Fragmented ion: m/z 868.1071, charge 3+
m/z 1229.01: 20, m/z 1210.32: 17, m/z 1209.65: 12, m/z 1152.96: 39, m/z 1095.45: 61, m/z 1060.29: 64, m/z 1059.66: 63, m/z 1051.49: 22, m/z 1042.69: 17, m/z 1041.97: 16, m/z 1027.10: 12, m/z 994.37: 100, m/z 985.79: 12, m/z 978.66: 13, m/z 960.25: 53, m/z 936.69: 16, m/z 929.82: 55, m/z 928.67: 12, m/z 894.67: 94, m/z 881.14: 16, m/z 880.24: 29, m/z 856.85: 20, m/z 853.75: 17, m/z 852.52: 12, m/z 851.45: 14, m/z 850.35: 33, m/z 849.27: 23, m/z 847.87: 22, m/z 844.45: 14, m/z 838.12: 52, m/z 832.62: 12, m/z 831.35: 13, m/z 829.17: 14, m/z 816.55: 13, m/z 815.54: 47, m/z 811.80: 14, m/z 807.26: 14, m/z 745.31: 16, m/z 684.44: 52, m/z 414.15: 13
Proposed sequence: (+26)-TGNDAMEVFEQALKNIMPVLEVK
Certainty: 75%
Also possible: -
Marked peaks:
| m/z | ion |
|---|---|
| 414.15 | b4 |
| 684.44 | y6 |
| 745.31 | b7 |
| 815.54 | y7 |
| 816.55 | y7 M+1 |
| 829.17 | b15-18^2+ |
| 838.12 | b15^2+ |
| 844.45 | b8 |
| 880.24 | y15^2+ |
| 894.67 | b16^2+ |
| 928.67 | y8 |
| 929.82 | y16^2+ |
| 960.25 | b17^2+ |
| 994.37 | y17^2+ |
| 1042.69 | y9 |
| 1059.66 | y18^2+ |
| 1095.45 | y19^2+ |
| 1152.96 | y20^2+ |
| 1209.65 | y21^2+ |

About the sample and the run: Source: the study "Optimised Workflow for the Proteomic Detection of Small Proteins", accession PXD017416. The biological source of the sample is Bacillus subtilis subsp. subtilis str. 168. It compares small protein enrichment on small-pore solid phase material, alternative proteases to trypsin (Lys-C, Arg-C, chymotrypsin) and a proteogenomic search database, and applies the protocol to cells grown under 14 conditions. Sample conditions: strain: 168 trp+; material: cells (intracellular proteins); extract: Arg-C digest; method: LTQ Orbitrap Elite, CID. Protease for the digest: trypsin. Peptide fragmentation: CID. Fragment masses are of low resolution, good to about 0.5 m/z.